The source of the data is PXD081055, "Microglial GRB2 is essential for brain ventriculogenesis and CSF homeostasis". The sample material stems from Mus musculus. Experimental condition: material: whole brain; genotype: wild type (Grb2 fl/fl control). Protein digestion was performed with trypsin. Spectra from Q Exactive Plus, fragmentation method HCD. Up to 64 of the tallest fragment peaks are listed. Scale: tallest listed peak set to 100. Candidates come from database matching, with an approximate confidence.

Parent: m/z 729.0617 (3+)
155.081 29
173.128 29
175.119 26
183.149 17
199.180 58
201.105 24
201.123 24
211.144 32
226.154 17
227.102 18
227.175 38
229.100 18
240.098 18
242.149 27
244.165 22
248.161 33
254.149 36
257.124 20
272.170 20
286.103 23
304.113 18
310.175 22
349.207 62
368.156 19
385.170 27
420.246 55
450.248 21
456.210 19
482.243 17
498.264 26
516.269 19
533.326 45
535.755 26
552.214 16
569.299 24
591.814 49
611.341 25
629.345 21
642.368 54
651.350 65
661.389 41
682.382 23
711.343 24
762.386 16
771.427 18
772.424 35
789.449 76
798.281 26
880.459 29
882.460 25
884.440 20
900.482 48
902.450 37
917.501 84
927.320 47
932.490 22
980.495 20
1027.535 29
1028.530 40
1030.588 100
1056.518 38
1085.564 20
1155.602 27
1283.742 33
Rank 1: LLSDTVASDPGVLQQQLATTK
P(correct): 99%
Mods: none; Elemental formula: C94H161N25O34; Calculated mass: 2184.1638 Da; Matched intensity: 63%; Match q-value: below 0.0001; From protein: Microtubule-actin cross-linking factor 1, isoforms 1/2/3/4 (Macf1, Q9QXZ0); Position in protein: 3987-4007; Precursor neutral mass: 2184.163 Da; Order not shown by the fragments: S3-V6, A7-D9, P10-G11, T20-K21
Peak annotations:
- y9, 1030.588
- y8, 917.501
- y7, 789.449
- y3, 349.207
- a2, 199.180
- y4, 420.246
- y12++, 642.368
- y8-NH3, 900.482
- y5, 533.326
- y6, 661.389
- a11, 1028.530
- b11, 1056.518
- b2, 227.175
- b9, 902.450
- PGV internal, 254.149
- y7-NH3, 772.424
- y2, 248.161
- y12, 1283.742
- PG internal, 155.081
- LS-CO internal, 173.128
- y20-H2O++, 1027.535
- b12, 1155.602
- LQ internal, 242.149
- LQQQ internal, 498.264
- b6-H2O, 611.341
- LS internal, 201.123
- SDT-H2O internal, 286.103
- b7-H2O, 682.382
- y8-H2O++, 450.248
- b6, 629.345
- QQ internal, 257.124
- b9-H2O, 884.440
- SDT internal, 304.113
- y7-H2O, 771.427